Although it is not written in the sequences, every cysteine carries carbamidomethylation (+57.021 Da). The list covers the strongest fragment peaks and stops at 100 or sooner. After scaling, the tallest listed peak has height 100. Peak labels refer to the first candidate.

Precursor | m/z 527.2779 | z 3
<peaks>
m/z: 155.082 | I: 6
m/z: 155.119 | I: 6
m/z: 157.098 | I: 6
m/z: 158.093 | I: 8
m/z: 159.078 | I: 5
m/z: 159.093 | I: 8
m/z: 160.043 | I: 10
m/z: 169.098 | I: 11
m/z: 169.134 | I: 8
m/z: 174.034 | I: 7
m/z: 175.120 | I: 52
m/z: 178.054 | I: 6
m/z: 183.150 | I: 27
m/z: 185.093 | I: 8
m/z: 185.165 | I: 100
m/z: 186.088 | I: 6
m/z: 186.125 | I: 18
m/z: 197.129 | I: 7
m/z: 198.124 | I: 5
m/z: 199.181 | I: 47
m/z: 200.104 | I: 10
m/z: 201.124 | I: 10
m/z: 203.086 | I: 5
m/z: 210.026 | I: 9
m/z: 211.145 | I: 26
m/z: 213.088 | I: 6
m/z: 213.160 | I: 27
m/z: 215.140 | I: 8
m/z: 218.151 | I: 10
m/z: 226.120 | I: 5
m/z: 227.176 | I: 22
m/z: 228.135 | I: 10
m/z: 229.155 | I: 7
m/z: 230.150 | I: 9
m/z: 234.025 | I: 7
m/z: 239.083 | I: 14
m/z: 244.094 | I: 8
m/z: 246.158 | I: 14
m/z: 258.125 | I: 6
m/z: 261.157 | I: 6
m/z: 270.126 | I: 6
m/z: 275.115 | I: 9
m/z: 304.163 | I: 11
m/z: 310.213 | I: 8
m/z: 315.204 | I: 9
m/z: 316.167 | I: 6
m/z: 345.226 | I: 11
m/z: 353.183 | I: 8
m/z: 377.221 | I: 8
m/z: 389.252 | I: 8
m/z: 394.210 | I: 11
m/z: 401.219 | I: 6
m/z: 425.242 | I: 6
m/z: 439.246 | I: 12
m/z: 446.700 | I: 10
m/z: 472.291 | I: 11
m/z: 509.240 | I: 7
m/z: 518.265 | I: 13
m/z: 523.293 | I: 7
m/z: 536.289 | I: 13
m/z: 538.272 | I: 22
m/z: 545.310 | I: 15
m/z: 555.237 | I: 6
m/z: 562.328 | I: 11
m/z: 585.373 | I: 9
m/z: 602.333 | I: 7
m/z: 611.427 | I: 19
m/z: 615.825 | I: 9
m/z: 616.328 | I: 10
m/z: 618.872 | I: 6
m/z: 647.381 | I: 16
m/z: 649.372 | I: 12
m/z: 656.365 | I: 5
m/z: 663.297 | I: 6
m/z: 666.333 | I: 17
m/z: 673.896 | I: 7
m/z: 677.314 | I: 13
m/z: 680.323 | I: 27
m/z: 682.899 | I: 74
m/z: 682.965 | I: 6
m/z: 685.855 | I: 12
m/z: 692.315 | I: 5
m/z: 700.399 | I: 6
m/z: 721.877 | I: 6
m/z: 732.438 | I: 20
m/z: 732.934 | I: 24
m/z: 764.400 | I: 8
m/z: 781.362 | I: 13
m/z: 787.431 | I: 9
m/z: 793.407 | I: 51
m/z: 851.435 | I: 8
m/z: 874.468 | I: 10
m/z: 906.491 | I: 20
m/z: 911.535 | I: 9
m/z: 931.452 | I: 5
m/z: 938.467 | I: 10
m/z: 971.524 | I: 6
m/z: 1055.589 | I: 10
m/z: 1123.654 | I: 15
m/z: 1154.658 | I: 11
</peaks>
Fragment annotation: 158.093 -> y1-NH3, 175.120 -> y1, 186.125 -> y3-H2O²⁺, 230.150 -> b2, 377.221 -> b3, 389.252 -> y3, 472.291 -> y4-CH4SO, 518.265 -> y9²⁺, 536.289 -> y4, 545.310 -> b5, 585.373 -> y5-CH4SO, 649.372 -> y5, 700.399 -> y6-CH4SO, 764.400 -> y6, 787.431 -> y7-CH4SO, 851.435 -> y7, 874.468 -> y8-CH4SO, 931.452 -> b9, 938.467 -> y8, 971.524 -> y9-CH4SO
Best match: TKFPAPSSDIM[Oxidation]TLR
How sure: 90%
Competing matches: none in contention
Chemical formula: C69H114N18O22S; Error: +2.7 ppm; Intensity explained: 18%; Cleavages seen: 10 of 13; From protein: NADH-cytochrome b5 reductase (CHLRE_03g145547v5, A0A2K3DVA5); Residues: 248-261; Species: Chlamydomonas reinhardtii; Neutral mass: 1578.812 Da

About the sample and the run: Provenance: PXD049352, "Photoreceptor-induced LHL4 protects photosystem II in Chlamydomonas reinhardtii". The origin of the sample is Chlamydomonas reinhardtii. Proteins were cut into peptides with trypsin. The instrument used was Orbitrap Exploris 480.